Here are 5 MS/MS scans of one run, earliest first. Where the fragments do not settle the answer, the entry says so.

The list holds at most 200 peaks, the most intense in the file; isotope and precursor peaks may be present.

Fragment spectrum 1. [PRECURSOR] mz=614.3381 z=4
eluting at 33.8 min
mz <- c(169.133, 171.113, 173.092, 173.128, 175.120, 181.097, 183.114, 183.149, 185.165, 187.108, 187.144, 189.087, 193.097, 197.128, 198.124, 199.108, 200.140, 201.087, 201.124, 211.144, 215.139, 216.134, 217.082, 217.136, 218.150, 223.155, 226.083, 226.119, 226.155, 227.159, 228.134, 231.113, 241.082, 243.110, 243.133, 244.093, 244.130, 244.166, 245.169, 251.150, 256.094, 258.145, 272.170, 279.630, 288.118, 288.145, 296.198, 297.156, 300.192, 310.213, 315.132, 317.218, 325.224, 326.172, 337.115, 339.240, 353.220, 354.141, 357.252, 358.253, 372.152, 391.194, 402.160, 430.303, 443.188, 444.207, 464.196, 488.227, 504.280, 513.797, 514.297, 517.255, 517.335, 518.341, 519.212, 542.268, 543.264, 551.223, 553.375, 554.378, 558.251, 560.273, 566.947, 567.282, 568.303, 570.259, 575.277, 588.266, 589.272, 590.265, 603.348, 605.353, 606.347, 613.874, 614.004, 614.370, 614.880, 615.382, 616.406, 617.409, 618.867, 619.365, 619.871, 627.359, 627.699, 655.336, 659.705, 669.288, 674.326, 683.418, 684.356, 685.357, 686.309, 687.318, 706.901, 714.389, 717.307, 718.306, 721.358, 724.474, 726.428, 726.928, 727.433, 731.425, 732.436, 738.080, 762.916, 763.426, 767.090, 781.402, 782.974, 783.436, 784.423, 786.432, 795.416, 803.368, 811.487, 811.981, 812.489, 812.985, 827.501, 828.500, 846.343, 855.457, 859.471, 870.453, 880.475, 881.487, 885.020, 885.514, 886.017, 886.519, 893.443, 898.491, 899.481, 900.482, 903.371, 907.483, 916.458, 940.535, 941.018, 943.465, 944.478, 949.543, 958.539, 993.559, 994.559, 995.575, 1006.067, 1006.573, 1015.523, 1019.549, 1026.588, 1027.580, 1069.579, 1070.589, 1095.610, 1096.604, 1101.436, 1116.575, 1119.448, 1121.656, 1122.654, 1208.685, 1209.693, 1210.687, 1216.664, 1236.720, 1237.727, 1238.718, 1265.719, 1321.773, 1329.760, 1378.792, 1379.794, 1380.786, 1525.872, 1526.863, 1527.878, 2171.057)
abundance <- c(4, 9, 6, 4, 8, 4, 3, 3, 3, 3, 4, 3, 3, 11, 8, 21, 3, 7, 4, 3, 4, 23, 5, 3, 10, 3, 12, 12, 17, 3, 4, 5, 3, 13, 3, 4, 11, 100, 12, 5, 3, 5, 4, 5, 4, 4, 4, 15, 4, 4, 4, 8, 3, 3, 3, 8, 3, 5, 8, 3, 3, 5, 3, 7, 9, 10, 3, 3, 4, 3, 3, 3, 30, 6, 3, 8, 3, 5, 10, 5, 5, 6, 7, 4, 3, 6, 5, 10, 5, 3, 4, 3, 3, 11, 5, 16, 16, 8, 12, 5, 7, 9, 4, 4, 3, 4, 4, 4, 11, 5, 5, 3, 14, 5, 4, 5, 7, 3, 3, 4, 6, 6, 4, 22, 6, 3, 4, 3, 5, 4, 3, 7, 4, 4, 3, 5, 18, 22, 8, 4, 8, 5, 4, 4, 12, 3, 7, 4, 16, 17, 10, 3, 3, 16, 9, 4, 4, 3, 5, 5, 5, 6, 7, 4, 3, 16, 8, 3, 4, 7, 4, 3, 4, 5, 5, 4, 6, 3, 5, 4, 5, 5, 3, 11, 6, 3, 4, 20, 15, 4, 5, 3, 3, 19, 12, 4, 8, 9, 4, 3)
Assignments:
m/z 244.17: y2
m/z 357.25: y3
m/z 553.38: y5
m/z 898.49: y8
m/z 1026.59: y9
m/z 513.80: y9^2
m/z 1236.72: y11
m/z 618.87: y11^2
m/z 726.43: y13^2
m/z 782.97: y14^2
m/z 811.49: y15^2
m/z 885.02: y16^2
m/z 1006.07: y18^2
m/z 244.13: b2
m/z 444.21: b4
m/z 558.25: b5
m/z 686.31: b6
m/z 226.16: y2-H2O
m/z 339.24: y3-H2O
m/z 880.48: y8-H2O
m/z 1121.66: y10-H2O
m/z 940.54: y17-NH3^2
m/z 226.12: b2-H2O
m/z 297.16: b3-H2O
m/z 669.29: b6-NH3
m/z 216.13: a2
m/z 258.15: internal GIS
m/z 288.12: internal SAE
m/z 310.21: internal PVI
m/z 315.13: internal AEN
m/z 326.17: internal EPV
m/z 354.14: internal ENQ-H2O
m/z 372.15: internal ENQ
m/z 402.16: internal SAEN
m/z 443.19: internal AENQ
m/z 684.36: internal PLKSEE
m/z 217.14: a2 isotope
m/z 227.16: y2-H2O isotope
m/z 245.17: y2 isotope
m/z 358.25: y3 isotope
m/z 514.30: y9^2 isotope
m/z 554.38: y5 isotope
m/z 619.37: y11^2 isotope
m/z 619.87: y11^2 2nd isotope
m/z 685.36: internal PLKSEE isotope
m/z 687.32: b6 isotope
m/z 726.93: y13^2 isotope
m/z 727.43: y13^2 2nd isotope
m/z 811.98: y15^2 isotope
m/z 812.49: y15^2 2nd isotope
m/z 812.99: y15^2 3rd isotope
m/z 885.51: y16^2 isotope
m/z 886.02: y16^2 2nd isotope
m/z 886.52: y16^2 3rd isotope
m/z 1006.57: y18^2 isotope
m/z 1122.65: y10-H2O isotope
m/z 1237.73: y11 isotope
Proposed peptide: (+57.02)-VSAENQFGISKPLKSEEPVIPK - likely, 75%

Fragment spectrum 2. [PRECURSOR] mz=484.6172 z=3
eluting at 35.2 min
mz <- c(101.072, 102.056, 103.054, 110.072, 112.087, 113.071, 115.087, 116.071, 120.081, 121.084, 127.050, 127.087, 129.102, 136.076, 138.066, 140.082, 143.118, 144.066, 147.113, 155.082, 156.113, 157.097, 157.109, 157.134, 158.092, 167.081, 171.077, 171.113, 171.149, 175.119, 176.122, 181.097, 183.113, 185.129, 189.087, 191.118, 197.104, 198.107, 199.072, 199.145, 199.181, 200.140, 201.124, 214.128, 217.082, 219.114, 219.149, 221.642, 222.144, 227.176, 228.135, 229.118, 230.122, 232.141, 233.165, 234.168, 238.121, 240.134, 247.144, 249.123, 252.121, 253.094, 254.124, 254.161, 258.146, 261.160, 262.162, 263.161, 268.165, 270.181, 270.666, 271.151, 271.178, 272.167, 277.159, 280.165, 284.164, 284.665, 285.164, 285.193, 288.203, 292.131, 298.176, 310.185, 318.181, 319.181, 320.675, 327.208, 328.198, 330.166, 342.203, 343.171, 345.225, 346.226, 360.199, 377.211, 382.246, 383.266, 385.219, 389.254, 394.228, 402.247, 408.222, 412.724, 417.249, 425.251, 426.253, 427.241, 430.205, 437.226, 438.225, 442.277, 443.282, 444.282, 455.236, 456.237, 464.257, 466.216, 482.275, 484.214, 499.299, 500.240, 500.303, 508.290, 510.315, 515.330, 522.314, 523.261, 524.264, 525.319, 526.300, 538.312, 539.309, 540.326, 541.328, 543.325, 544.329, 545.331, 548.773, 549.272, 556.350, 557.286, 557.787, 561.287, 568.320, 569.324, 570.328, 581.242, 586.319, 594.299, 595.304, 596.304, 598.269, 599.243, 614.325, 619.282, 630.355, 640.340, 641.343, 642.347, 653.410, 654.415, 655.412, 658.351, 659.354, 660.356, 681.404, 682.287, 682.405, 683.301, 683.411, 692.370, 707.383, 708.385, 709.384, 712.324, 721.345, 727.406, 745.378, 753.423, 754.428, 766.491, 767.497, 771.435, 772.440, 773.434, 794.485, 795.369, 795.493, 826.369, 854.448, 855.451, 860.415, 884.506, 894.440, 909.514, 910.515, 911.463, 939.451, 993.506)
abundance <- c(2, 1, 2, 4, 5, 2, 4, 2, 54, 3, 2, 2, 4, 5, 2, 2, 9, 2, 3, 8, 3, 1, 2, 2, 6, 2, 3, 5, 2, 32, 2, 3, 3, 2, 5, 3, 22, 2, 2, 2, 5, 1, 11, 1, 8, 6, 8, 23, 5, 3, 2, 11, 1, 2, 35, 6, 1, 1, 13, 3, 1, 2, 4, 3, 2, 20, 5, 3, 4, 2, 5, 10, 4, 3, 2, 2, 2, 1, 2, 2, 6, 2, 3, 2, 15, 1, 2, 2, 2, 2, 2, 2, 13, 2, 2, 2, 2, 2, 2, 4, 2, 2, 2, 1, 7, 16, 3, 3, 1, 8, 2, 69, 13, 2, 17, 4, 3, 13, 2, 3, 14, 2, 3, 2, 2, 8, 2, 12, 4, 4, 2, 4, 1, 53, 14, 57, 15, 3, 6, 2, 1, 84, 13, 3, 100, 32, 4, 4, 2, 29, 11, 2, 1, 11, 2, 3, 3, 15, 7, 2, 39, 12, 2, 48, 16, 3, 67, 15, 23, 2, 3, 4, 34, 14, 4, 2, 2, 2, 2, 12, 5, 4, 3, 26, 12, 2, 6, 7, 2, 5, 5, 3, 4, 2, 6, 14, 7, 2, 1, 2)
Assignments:
m/z 175.12: y1
m/z 288.20: y2
m/z 345.23: y3
m/z 442.28: y4
m/z 221.64: y4^2
m/z 543.33: y5
m/z 272.17: y5^2
m/z 658.35: y6
m/z 771.44: y7
m/z 271.15: b2
m/z 455.24: b4
m/z 568.32: b5
m/z 681.40: b6
m/z 794.49: b7
m/z 909.51: b8
m/z 157.11: y1-H2O
m/z 158.09: y1-NH3
m/z 271.18: y2-NH3
m/z 328.20: y3-NH3
m/z 425.25: y4-NH3
m/z 525.32: y5-H2O
m/z 526.30: y5-NH3
m/z 263.16: y5-H2O^2
m/z 640.34: y6-H2O
m/z 320.68: y6-H2O^2
m/z 753.42: y7-H2O
m/z 254.12: b2-NH3
m/z 437.23: b4-H2O
m/z 219.11: b4-H2O^2
m/z 630.36: b12-H2O^2
m/z 427.24: a4
m/z 540.33: a5
m/z 653.41: a6
m/z 766.49: a7
m/z 127.09: internal PG-CO
m/z 143.12: internal GL-CO
m/z 155.08: internal PG
m/z 171.11: internal GL
m/z 183.11: internal SL-H2O
m/z 189.09: internal DT-CO
m/z 199.07: internal DT-H2O
m/z 199.18: internal LI-CO
m/z 201.12: internal SL
m/z 217.08: internal DT
m/z 227.18: internal LI
m/z 229.12: internal LD
m/z 254.16: internal RP
m/z 268.17: internal PGL
m/z 280.17: internal PSL-H2O
m/z 298.18: internal PSL
m/z 330.17: internal LDT
m/z 342.20: internal ILD
m/z 112.09: imm. R-NH3
m/z 176.12: y1 isotope
m/z 222.14: y4^2 isotope
m/z 230.12: internal LD isotope
m/z 346.23: y3 isotope
m/z 426.25: y4-NH3 isotope
m/z 438.23: b4-H2O isotope
m/z 443.28: y4 isotope
m/z 444.28: y4 2nd isotope
m/z 456.24: b4 isotope
m/z 541.33: a5 isotope
m/z 544.33: y5 isotope
m/z 545.33: y5 2nd isotope
m/z 569.32: b5 isotope
m/z 570.33: b5 2nd isotope
m/z 641.34: y6-H2O isotope
m/z 642.35: y6-H2O 2nd isotope
m/z 654.42: a6 isotope
m/z 655.41: a6 2nd isotope
m/z 659.35: y6 isotope
m/z 660.36: y6 2nd isotope
m/z 682.41: b6 isotope
m/z 683.41: b6 2nd isotope
m/z 754.43: y7-H2O isotope
m/z 767.50: a7 isotope
m/z 772.44: y7 isotope
m/z 795.49: b7 isotope
m/z 910.52: b8 isotope
Proposed peptide: (+57.02)-GRPSLILDTPGLR - likely, 70%

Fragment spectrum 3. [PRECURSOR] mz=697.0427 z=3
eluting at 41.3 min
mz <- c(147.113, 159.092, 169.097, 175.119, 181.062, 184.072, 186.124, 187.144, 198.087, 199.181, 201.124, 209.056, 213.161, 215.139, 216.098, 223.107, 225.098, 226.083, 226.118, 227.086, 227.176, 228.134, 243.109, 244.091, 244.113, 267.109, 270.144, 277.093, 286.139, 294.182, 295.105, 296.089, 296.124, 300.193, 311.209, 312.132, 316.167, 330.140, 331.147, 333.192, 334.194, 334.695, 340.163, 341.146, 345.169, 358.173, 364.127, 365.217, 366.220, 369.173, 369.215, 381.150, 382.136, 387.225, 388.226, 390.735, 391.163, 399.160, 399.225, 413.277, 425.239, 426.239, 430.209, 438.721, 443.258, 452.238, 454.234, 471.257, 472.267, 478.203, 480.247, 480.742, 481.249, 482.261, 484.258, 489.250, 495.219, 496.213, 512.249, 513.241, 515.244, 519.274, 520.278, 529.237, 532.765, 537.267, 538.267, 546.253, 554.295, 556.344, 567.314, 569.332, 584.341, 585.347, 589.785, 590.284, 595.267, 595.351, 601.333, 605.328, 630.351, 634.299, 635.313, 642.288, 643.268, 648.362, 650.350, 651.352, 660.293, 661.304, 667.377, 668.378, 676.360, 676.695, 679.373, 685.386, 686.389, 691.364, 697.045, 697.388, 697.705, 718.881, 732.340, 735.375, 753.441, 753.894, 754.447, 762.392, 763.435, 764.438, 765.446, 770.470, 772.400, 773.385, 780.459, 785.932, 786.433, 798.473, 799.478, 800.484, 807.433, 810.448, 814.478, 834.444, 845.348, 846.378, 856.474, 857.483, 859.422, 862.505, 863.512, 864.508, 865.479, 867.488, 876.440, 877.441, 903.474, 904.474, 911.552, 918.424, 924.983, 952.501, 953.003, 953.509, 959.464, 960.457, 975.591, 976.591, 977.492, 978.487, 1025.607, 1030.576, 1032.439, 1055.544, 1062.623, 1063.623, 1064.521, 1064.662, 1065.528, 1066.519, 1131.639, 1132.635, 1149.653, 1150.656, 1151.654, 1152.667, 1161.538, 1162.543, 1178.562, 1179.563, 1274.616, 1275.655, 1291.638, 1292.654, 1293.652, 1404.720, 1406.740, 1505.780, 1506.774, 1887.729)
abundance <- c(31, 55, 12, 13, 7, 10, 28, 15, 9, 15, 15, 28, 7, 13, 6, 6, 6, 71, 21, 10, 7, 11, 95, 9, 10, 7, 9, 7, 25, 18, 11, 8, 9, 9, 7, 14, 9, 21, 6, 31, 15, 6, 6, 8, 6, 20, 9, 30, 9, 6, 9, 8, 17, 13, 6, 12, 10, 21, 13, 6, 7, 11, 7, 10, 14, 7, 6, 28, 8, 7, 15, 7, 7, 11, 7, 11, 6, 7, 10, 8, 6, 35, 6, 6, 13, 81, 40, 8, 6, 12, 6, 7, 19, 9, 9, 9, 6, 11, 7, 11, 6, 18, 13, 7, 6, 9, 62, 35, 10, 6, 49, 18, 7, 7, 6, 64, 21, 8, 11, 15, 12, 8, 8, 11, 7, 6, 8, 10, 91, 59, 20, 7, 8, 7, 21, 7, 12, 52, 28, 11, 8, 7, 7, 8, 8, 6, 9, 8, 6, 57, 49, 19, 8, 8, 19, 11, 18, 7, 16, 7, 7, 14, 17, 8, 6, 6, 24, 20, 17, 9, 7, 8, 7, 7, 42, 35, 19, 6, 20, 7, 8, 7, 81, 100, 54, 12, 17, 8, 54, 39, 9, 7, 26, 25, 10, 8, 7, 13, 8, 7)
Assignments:
m/z 147.11: y1
m/z 333.19: y2
m/z 519.27: y3
m/z 634.30: y4
m/z 762.39: y5
m/z 876.44: y6
m/z 438.72: y6^2
m/z 977.49: y7
m/z 489.25: y7^2
m/z 1064.52: y8
m/z 532.77: y8^2
m/z 1178.56: y9
m/z 589.79: y9^2
m/z 1291.64: y10
m/z 1404.72: y11
m/z 1505.78: y12
m/z 952.50: y16^2
m/z 186.12: b1
m/z 358.17: b3
m/z 471.26: b4
m/z 584.34: b5
m/z 685.39: b6
m/z 798.47: b7
m/z 911.55: b8
m/z 1025.61: b9
m/z 785.93: b14^2
m/z 316.17: y2-NH3
m/z 859.42: y6-NH3
m/z 430.21: y6-NH3^2
m/z 959.46: y7-H2O
m/z 480.25: y7-H2O^2
m/z 1161.54: y9-NH3
m/z 1274.62: y10-NH3
m/z 226.12: b2-NH3
m/z 340.16: b3-H2O
m/z 341.15: b3-NH3
m/z 454.23: b4-NH3
m/z 567.31: b5-NH3
m/z 667.38: b6-H2O
m/z 780.46: b7-H2O
m/z 390.74: b7-H2O^2
m/z 443.26: a4
m/z 556.34: a5
m/z 691.36: precursor-NH3^3
m/z 697.05: precursor^3
m/z 286.14: internal GDI
m/z 399.23: internal GDIL
m/z 159.09: imm. W
m/z 334.19: y2 isotope
m/z 520.28: y3 isotope
m/z 585.35: b5 isotope
m/z 590.28: y9^2 isotope
m/z 668.38: b6-H2O isotope
m/z 686.39: b6 isotope
m/z 786.43: b14^2 isotope
m/z 799.48: b7 isotope
m/z 800.48: b7 2nd isotope
m/z 877.44: y6 isotope
m/z 953.00: y16^2 isotope
m/z 953.51: y16^2 2nd isotope
m/z 978.49: y7 isotope
m/z 1065.53: y8 isotope
m/z 1162.54: y9-NH3 isotope
m/z 1179.56: y9 isotope
m/z 1506.77: y12 isotope
Proposed peptide: (+57.02)-KGDILTLLNSTNKDWWK - likely, 70%

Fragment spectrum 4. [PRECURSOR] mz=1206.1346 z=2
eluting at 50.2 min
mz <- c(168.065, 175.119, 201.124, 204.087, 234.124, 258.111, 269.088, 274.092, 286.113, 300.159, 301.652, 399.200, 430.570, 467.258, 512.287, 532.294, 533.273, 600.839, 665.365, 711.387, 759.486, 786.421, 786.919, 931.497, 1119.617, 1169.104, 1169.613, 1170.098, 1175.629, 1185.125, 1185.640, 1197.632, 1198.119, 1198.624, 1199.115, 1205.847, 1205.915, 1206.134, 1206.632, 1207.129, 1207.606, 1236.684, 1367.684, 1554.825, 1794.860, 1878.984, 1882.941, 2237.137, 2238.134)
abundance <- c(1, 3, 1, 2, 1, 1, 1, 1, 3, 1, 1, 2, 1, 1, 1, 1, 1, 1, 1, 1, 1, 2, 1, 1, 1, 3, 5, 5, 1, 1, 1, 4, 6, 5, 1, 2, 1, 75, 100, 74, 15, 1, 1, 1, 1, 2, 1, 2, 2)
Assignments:
m/z 175.12: y1
m/z 533.27: y4
m/z 931.50: y8
m/z 600.84: y10^2
m/z 665.37: y11^2
m/z 786.42: y13^2
m/z 286.11: b2
m/z 399.20: b3
m/z 512.29: b4
m/z 711.39: b6
m/z 1878.98: b16
m/z 2237.14: b19
m/z 1554.83: y13-NH3
m/z 1882.94: y16-NH3
m/z 269.09: b2-NH3
m/z 1197.63: precursor-NH3^2
m/z 1206.13: precursor^2
m/z 258.11: internal EQ
m/z 786.92: y13^2 isotope
m/z 1206.63: precursor^2 isotope
m/z 1207.13: precursor^2 2nd isotope
m/z 2238.13: b19 isotope
Proposed peptide: (+57.02)-NNLLQAELEELRAVVEQTER - likely, 70%

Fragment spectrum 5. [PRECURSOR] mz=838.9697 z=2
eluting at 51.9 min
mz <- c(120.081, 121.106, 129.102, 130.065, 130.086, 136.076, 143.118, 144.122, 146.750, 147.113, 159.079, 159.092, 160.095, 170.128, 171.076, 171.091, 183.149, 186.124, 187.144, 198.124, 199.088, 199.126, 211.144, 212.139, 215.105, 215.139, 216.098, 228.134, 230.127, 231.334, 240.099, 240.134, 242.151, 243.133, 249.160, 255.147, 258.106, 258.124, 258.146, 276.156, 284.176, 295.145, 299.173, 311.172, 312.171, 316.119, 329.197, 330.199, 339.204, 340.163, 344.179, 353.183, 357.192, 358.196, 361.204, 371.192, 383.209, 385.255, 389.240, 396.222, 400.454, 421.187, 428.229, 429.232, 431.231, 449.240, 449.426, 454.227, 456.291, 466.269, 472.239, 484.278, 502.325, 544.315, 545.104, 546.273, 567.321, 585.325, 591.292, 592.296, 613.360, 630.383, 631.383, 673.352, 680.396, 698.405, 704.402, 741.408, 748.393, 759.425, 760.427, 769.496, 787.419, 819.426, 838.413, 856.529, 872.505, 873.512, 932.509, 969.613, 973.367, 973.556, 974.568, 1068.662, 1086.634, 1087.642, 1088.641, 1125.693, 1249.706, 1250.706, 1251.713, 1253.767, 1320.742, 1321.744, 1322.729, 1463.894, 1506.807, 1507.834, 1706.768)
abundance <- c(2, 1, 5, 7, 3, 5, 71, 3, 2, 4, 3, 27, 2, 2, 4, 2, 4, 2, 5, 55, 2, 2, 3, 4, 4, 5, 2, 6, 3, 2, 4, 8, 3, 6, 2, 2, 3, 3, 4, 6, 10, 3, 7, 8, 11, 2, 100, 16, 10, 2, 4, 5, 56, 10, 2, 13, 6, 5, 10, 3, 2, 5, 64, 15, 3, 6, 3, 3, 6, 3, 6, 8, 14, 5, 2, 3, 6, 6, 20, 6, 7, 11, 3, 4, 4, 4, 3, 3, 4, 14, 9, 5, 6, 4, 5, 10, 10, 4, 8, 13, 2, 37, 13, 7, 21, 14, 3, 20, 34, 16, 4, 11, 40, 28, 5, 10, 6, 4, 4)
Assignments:
m/z 147.11: y1
m/z 276.16: y2
m/z 389.24: y3
m/z 502.33: y4
m/z 630.38: y5
m/z 759.43: y6
m/z 872.51: y7
m/z 973.56: y8
m/z 1086.63: y9
m/z 1249.71: y10
m/z 1320.74: y11
m/z 1506.81: y12
m/z 357.19: b2
m/z 428.23: b3
m/z 591.29: b4
m/z 129.10: y1-H2O
m/z 130.09: y1-NH3
m/z 258.15: y2-H2O
m/z 613.36: y5-NH3
m/z 741.41: y6-H2O
m/z 787.42: b6-H2O
m/z 143.12: a1
m/z 329.20: a2
m/z 187.14: internal LT-CO
m/z 215.14: internal LT
m/z 230.13: internal WA-CO
m/z 240.10: internal EQ-H2O
m/z 242.15: internal QL
m/z 243.13: internal IE
m/z 258.11: internal EQ
m/z 258.12: internal WA
m/z 344.18: internal TIE
m/z 353.18: internal IEQ-H2O
m/z 371.19: internal IEQ
m/z 421.19: internal WAY
m/z 449.24: internal AYLT
m/z 472.24: internal TIEQ
m/z 484.28: internal IEQL
m/z 136.08: imm. Y
m/z 159.09: imm. W
m/z 144.12: a1 isotope
m/z 160.10: imm. W isotope
m/z 330.20: a2 isotope
m/z 358.20: b2 isotope
m/z 429.23: b3 isotope
m/z 592.30: b4 isotope
m/z 631.38: y5 isotope
m/z 760.43: y6 isotope
m/z 873.51: y7 isotope
m/z 974.57: y8 isotope
m/z 1087.64: y9 isotope
m/z 1088.64: y9 2nd isotope
m/z 1250.71: y10 isotope
m/z 1251.71: y10 2nd isotope
m/z 1321.74: y11 isotope
Proposed peptide: (+57.02)-LWAYLTIEQLLEK - very likely, 85%

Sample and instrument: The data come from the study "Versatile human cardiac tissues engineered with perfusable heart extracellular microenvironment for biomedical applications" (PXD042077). The sample derives from Sus scrofa domesticus. Porcine hearts decellularized and processed to ECM hydrogel; bottom-up proteomics digestion; LC-MS/MS on Q Exactive HF. The sample: material: decellularized heart extracellular matrix hydrogel. Digest: trypsin. How were the spectra acquired? On Q Exactive HF, using HCD.